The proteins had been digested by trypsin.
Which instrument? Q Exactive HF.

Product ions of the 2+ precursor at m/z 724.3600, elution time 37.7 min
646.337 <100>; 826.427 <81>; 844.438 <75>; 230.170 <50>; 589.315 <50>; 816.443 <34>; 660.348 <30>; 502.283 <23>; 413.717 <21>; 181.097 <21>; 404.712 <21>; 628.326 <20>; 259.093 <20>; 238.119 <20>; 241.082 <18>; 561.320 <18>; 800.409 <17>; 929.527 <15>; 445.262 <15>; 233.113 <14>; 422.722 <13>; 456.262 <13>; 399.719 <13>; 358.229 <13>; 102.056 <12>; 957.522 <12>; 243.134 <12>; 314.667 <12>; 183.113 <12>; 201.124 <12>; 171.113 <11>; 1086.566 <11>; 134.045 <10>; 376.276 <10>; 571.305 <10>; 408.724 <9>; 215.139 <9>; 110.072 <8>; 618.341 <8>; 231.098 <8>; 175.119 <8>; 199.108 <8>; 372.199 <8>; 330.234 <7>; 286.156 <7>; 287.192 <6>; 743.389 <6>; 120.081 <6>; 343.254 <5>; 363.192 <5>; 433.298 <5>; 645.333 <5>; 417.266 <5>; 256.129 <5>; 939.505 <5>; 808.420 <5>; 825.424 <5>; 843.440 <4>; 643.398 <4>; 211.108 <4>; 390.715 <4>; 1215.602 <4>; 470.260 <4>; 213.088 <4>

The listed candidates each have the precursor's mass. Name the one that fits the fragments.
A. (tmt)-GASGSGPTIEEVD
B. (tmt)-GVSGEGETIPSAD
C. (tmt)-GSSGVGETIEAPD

A = (tmt)-GASGSGPTIEEVD.

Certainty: 99%
What each peak is: 102.06 Imm-E | 134.05 y1 | 171.11 int. PT-CO | 181.10 int. PT-H2O | 199.11 int. PT | 215.14 int. TI | 230.17 cleaved tag | 231.10 int. EE-CO | 233.11 y2 | 238.12 int. GPT-H2O | 241.08 int. EE-H2O | 243.13 int. IE | 256.13 int. GPT | 259.09 int. EE | 287.19 b1 | 330.23 a2 | 358.23 b2 | 417.27 a3 | 445.26 b3 | 502.28 b4 | 561.32 a5 | 571.31 b5-H2O | 589.32 b5 | 618.34 a6 | 628.33 b6-H2O | 646.34 b6 | 743.39 b7 | 816.44 a8 | 826.43 b8-H2O | 844.44 b8 | 929.53 a9 | 939.51 b9-H2O | 957.52 b9 | 1086.57 b10 | 1215.60 b11